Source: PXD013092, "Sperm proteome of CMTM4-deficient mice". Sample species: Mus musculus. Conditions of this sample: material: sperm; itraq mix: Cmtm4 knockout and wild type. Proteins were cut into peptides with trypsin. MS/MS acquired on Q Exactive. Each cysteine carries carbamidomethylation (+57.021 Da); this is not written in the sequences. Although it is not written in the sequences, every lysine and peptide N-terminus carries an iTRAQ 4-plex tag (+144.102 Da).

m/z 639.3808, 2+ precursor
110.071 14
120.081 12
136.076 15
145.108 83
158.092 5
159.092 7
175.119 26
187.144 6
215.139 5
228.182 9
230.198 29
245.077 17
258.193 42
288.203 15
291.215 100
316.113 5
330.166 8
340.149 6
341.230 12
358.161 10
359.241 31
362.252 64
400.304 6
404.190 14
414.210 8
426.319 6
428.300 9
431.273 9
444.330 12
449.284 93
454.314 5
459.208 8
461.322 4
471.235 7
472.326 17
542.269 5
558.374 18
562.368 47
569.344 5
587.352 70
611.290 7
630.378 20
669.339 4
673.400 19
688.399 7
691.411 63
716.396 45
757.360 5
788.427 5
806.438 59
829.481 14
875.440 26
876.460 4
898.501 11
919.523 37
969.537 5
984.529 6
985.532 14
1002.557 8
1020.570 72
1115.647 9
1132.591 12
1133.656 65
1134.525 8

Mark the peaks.
y1 +K = 291.215; y2 +A = 362.252; y3 +S = 449.284; y4 +L = 562.368; y5 +E = 691.411; y6 +D = 806.438; y7 +L = 919.523; y8 +T = 1020.570; b1 +L = 258.193; b2 +T = 359.241; b3 +L = 472.326; b4 +D = 587.352; b5 +E = 716.396; b6 +L = 829.481; y3-H2O = 431.273; y5-H2O = 673.400; y6-H2O = 788.427; y8-H2O = 1002.557; b2-H2O = 341.230; b3-H2O = 454.314; b4-H2O = 569.344; b7-H2O = 898.501; b8-H2O = 969.537; a1 = 230.198; a3 = 444.330; a5 = 688.399; prec-H2O^2 = 630.378; int TL-CO = 187.144; int TL = 215.139; int DE = 245.077; int TLD = 330.166; int LDE-H2O = 340.149; int LDE = 358.161; int TLDE = 459.208; cleaved tag = 145.108

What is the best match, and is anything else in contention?
LTLDELSAK
How sure: confident

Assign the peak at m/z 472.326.
m/z 472.326 represents b3, namely the first 3 residues (LTL), charge 1+.

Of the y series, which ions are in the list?
y1, y2, y3, y4, y5, y6, y7 and y8.

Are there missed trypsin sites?
Missed sites: 0.